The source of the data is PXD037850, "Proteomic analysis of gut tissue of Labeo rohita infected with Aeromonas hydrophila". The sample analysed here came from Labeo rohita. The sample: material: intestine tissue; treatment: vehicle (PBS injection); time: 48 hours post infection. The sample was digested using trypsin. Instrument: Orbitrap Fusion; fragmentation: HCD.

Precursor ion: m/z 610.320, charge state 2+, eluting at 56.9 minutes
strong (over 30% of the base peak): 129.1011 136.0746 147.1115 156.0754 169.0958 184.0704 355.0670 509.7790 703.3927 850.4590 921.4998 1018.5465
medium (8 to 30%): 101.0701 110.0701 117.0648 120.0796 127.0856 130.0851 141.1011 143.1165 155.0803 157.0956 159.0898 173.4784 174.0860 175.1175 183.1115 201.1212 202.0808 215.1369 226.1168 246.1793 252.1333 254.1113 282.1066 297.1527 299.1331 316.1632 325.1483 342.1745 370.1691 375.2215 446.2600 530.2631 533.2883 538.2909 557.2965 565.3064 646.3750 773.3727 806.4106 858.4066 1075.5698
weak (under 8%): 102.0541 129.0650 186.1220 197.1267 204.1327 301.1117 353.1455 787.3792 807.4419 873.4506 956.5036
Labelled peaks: 147.11 (y1), 246.18 (y2), 375.22 (y3), 446.26 (y4), 533.29 (y5), 646.38 (y6), 703.39 (y7), 850.46 (y8), 921.50 (y9), 1018.55 (y10), 509.78 (y10++), 1075.57 (y11), 538.29 (y11++), 202.08 (b2), 299.13 (b3), 370.17 (b4), 129.10 (y1-H2O), 130.09 (y1-NH3), 184.07 (b2-H2O), 117.06 (a1), 174.09 (a2), 342.17 (a4), 127.09 (int(GP-CO)), 141.10 (int(PA-CO)), 155.08 (int(GP)), 169.10 (int(PA)), 183.11 (int(LS-H2O)), 201.12 (int(LS)), 226.12 (int(GPA)), 316.16 (int(PAF)), 102.05 (imm(E)), 120.08 (imm(F))
Hits:
- (+57.02)-SGPAFGLSAEVK, probability 90%
PTMs: carbamidomethylation on the N-terminus | Calculated mass: 1218.6245 Da | Residues the ladder does not order: none